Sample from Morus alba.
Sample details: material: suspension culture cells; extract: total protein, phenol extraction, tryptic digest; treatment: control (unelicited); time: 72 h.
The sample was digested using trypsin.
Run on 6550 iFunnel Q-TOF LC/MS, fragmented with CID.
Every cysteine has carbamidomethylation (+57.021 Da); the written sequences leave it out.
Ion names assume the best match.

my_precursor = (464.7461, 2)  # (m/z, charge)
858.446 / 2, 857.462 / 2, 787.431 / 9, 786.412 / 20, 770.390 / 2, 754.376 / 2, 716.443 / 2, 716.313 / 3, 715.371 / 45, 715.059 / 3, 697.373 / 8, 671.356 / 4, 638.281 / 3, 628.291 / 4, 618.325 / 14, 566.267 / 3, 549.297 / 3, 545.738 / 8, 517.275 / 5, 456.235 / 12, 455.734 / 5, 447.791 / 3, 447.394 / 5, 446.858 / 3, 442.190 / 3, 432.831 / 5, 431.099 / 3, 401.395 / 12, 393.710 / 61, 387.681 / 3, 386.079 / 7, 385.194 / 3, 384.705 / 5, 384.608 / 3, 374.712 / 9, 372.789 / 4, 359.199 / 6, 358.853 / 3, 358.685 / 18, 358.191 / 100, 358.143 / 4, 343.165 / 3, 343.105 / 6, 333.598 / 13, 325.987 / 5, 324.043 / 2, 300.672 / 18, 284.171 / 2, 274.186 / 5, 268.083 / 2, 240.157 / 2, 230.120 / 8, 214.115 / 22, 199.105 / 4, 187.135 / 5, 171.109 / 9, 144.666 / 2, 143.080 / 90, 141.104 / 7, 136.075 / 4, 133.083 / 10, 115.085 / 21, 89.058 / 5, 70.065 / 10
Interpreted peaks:
  274.186 y2
  517.275 y4
  618.325 y5
  715.371 y6
  358.191 y6++
  786.412 y7
  393.710 y7++
  857.462 y8
  143.080 b2
  214.115 b3
  754.376 b8
  697.373 y6-H2O
  384.705 y7-H2O++
  385.194 y7-NH3++
  638.281 b7-NH3
  115.085 a2
  455.734 parent-H2O++
  456.235 parent-NH3++
  343.165 internal NEV
  70.065 immonium P
Suggested sequence: AAAPTNEVR
Confidence: 99%
Not ruled out: none close
Modifications: none
Elemental formula: C38H65N13O14
Calculated monoisotopic mass: 927.4774 Da
Bonds covered: 7 of 8
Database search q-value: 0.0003